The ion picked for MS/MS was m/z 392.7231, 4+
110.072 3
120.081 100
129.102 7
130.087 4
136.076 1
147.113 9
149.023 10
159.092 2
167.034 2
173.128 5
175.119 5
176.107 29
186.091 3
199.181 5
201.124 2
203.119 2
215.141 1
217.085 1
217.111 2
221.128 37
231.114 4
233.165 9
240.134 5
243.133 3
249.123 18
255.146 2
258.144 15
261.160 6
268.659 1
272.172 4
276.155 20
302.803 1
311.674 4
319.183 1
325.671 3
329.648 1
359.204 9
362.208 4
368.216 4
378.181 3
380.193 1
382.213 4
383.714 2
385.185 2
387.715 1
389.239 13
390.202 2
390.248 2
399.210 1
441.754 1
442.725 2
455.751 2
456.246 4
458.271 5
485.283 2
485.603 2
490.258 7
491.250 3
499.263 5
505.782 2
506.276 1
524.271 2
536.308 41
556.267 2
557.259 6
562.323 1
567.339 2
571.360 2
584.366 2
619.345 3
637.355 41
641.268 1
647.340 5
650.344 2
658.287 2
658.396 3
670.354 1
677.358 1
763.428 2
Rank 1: IGERGIHFSIVSPR [very high]
PTMs: none
Precursor mass error: +0.1 ppm
Species: Mus musculus
Identified fragments: imm(H) at 110.072, imm(F) at 120.081, y1 at 175.119, y4-NH3²⁺ at 221.128, b7³⁺ at 255.146, y2 at 272.172, y3 at 359.204, b7²⁺ at 382.213, b8²⁺ at 455.751, y4 at 458.271, y13³⁺ at 485.603, b9-H2O²⁺ at 490.258, b9²⁺ at 499.263, y5 at 571.360, y6 at 658.396, b7 at 763.428

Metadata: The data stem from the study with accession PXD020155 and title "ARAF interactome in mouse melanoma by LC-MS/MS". Material from Mus musculus was analysed. Sample conditions: strain: NRAS-mutated mouse melanoma cells; material: cultured melanoma cells; medium: HAM F-12 with 10% fetal bovine serum; extract: anti-ARAF immunoprecipitation, on-bead tryptic digest. Digestion protease: trypsin. The instrument was Q Exactive HF-X, and the fragmentation method was HCD.